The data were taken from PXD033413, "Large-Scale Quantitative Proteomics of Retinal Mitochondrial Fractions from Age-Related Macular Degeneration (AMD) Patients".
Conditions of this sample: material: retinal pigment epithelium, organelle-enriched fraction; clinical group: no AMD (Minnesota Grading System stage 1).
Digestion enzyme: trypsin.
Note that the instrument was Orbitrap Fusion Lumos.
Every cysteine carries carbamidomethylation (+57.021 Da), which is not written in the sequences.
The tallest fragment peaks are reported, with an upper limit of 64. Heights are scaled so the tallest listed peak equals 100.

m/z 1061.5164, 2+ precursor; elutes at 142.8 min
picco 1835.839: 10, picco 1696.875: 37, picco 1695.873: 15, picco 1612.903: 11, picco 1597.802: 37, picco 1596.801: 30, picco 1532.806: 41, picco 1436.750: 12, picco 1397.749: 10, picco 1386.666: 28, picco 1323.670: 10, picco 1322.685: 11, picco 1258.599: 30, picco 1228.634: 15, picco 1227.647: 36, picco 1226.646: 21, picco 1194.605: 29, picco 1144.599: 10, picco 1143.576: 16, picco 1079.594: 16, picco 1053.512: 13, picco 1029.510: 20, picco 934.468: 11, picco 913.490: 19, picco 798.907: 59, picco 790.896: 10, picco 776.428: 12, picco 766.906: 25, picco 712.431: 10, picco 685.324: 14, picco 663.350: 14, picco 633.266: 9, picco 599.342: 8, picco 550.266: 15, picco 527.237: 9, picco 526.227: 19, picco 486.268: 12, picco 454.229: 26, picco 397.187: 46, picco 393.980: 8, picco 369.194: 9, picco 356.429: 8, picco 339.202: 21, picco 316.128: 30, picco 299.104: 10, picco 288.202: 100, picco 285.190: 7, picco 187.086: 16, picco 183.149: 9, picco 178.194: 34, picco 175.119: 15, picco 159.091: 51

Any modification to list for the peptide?
Yes (cyclisation to pyroglutamate on the N-terminus and oxidation on M14).

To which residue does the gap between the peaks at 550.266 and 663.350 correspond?
The difference is 113.084, which corresponds to leucine or isoleucine (L/I), residue mass 113.084.

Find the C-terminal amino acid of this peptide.
Arginine (R).

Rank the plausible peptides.
[Gln->pyro-Glu]-QVWEPLQDTEHLIM[Oxidation]DLR
Estimated confidence: 0.99

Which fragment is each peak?
159.091: W immonium, 175.119: y1, 288.202: y2, 316.128: internal WE, 339.202: internal PLQ, 369.194: a3, 397.187: b3, 454.229: internal PLQD, 486.268: y4-64, 526.227: b4, 550.266: y4, 663.350: y5, 685.324: y11-17(2+), 712.431: y6-64, 766.906: y13-64(2+), 776.428: y6, 798.907: y13(2+), 913.490: y7, 1029.510: p-64(2+), 1143.576: y9, 1194.605: y10-64, 1258.599: y10, 1386.666: y11, 1532.806: y13-64, 1596.801: y13, 1597.802: y13 M+1

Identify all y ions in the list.
y1, y2, y4, y5, y6, y7, y9, y10, y11 and y13.